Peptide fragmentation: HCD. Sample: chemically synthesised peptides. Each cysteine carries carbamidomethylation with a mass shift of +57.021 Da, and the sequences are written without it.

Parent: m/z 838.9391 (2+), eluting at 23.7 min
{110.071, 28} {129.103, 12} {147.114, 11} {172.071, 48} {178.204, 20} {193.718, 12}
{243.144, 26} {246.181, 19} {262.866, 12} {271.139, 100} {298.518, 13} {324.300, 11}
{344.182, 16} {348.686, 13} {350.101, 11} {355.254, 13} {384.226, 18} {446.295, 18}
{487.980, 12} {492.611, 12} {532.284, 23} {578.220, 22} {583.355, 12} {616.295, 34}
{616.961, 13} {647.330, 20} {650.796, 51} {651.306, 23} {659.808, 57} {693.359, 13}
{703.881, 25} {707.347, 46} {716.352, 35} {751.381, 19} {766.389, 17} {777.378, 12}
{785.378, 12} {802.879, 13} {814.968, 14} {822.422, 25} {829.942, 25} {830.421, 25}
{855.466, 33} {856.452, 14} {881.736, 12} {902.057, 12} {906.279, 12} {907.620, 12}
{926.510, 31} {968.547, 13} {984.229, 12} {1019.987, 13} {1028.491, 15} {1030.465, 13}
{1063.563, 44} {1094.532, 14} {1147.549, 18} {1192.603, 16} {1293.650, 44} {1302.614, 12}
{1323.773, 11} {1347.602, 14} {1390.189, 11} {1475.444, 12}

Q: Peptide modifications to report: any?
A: No modification to report.

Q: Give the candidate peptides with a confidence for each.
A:
1. GNVLTEHASANHSLVK	99%

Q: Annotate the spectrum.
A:
m/z 110.071: imm(H)
m/z 129.103: y1-H2O
m/z 147.114: y1
m/z 172.071: b2
m/z 243.144: a3
m/z 246.181: y2
m/z 271.139: b3
m/z 344.182: LTE internal
m/z 384.226: b4
m/z 446.295: y4
m/z 532.284: y10 2+
m/z 583.355: y5
m/z 616.295: b12 2+
m/z 647.330: y12 2+
m/z 650.796: b13-H2O 2+
m/z 659.808: b13 2+
m/z 703.881: y13 2+
m/z 707.347: b14-H2O 2+
m/z 716.352: b14 2+
m/z 751.381: b7
m/z 829.942: precursor-H2O 2+
m/z 830.421: precursor-NH3 2+
m/z 855.466: y8
m/z 926.510: y9
m/z 1063.563: y10
m/z 1094.532: b11
m/z 1192.603: y11
m/z 1293.650: y12

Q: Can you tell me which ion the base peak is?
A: The peak at m/z 271.139 belongs to b3, i.e. the first 3 residues (GNV), charge 1+.

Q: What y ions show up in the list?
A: y1, y2, y4, y5, y8, y9, y10, y11, y12 and y13.

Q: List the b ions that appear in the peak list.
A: b2, b3, b4, b7, b11, b12, b13 and b14.

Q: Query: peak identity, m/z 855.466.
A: m/z 855.466: y8, the last 8 residues (SANHSLVK), charge 1+.